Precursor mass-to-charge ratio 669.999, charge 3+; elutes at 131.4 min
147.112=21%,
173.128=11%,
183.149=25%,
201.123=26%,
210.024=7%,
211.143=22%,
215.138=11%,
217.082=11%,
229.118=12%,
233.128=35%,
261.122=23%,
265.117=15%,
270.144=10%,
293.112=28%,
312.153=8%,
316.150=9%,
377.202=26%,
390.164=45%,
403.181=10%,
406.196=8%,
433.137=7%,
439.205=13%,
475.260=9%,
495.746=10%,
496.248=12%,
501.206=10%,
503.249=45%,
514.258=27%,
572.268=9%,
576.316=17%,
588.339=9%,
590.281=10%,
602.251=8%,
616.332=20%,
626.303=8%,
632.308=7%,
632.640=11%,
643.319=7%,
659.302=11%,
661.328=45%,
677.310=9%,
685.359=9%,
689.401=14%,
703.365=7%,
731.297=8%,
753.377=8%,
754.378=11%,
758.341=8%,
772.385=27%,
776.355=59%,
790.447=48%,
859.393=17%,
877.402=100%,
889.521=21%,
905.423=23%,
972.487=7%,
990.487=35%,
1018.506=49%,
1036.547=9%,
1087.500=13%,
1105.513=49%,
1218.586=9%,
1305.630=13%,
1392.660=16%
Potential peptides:
#1 LPYELSSLDLTDFHTEK (99%)
Mods: none
Monoisotopic mass: 2006.9837 Da
Bonds covered: 14 of 16
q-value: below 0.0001
Source protein: Protein smoothened (smo, P91682)
Organism: Drosophila melanogaster
Measured neutral mass: 2006.975 Da
Peak annotations: y1 (147.11); LS-CO internal (173.13); a2 (183.15); LS internal (201.12); b2 (211.14); LT internal (215.14); TD internal (217.08); LD internal (229.12); PY-CO internal (233.13); PY internal (261.12); YE-CO internal (265.12); YE internal (293.11); SLD internal (316.15); y3 (377.20); PYE internal (390.16); SSLD internal (403.18); YEL internal (406.20); y7²⁺ (439.21); y8²⁺ (495.75); y4-H2O (496.25); TDFH internal (501.21); b4 (503.25); y4 (514.26); a5 (588.34); PYELS internal (590.28); b5 (616.33); y16³⁺ (632.31); y16³⁺ iso1 (632.64); y5-H2O (643.32); y5 (661.33); PYELSS internal (677.31); b6-H2O (685.36); b6 (703.37); y13²⁺ (753.38); y6-H2O (758.34); b7-H2O (772.39); y6 (776.36); y7-H2O (859.39); y7 (877.40); y8 (990.49); b9 (1018.51); y9-H2O (1087.50); y9 (1105.51); y10 (1218.59); y11 (1305.63); y12 (1392.66)

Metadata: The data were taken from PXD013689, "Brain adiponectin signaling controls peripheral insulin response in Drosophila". The sample was taken from Drosophila melanogaster. Sample conditions: material: whole larvae lysate; extract: anti-Myc immunoprecipitation. The peptides result from digestion with trypsin. Instrument used: Q Exactive.